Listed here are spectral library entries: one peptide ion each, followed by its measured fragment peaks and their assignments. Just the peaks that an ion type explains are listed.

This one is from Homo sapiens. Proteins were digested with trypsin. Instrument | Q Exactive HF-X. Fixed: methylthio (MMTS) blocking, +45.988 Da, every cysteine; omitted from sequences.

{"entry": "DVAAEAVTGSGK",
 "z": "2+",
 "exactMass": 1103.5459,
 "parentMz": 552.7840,
 "productMz": [129.102,147.112,187.108,215.103,286.141,348.186,401.215,449.238,548.299,619.333,748.381,819.414,890.452],
 "relInt": [16,12,100,39,21,10,57,14,10,20,23,22,29],
 "ann": ["y1-H2O","y1","a2","b2","b3","y4","y9-H2O(2+)","y5","y6","y7","y8","y9","y10"]}
Probability: 90%